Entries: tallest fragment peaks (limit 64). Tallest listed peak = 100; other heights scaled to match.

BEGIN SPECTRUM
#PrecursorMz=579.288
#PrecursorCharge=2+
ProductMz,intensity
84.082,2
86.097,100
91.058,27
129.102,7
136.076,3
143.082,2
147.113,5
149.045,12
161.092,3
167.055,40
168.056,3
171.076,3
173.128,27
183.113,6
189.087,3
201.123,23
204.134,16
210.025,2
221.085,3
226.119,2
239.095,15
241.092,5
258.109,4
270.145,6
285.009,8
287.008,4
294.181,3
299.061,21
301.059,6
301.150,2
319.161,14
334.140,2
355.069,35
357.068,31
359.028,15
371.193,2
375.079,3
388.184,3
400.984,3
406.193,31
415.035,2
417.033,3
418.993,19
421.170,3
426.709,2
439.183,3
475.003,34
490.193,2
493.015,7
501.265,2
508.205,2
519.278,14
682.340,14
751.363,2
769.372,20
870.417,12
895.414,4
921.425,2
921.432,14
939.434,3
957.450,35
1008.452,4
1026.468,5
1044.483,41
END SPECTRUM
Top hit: ISSTSYISN[Deamidated]GK
Confidence in the match: 0.99
Modified residues: deamidation on N9
Formula: C49H80N12O20
Bond coverage: 10 of 10
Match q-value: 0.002
Stretches of unproven order: none
Interpreted peaks: 84.082 -> imm(K-NH3), 86.097 -> imm(L/I), 129.102 -> y1-H2O, 136.076 -> imm(Y), 147.113 -> y1, 161.092 -> internal ST-CO, 171.076 -> internal ST-H2O, 173.128 -> a2, 183.113 -> b2-H2O, 189.087 -> internal ST, 201.123 -> b2, 204.134 -> y2, 270.145 -> b3-H2O, 301.150 -> y3-H2O, 319.161 -> y3, 371.193 -> b4-H2O, 388.184 -> y4-H2O, 406.193 -> y4, 426.709 -> y8-H2O^2, 439.183 -> internal STSY, 501.265 -> y5-H2O, 519.278 -> y5, 682.340 -> y6, 751.363 -> y7-H2O, 769.372 -> y7, 870.417 -> y8, 939.434 -> y9-H2O, 957.450 -> y9, 1026.468 -> y10-H2O, 1044.483 -> y10

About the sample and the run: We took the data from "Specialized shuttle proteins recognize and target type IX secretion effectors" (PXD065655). Derived from Flavobacterium johnsoniae. Sample conditions: strain: CJ1827 (streptomycin-resistant derivative of ATCC 17061); material: cell lysate; medium: Casitone Yeast Extract (CYE); extract: anti-GFP co-immunoprecipitation after DSSO cross-linking. Protease: trypsin. Mass spectrometer used: Q Exactive Plus. The software merged each recognised isotope cluster into one peak at charge 1.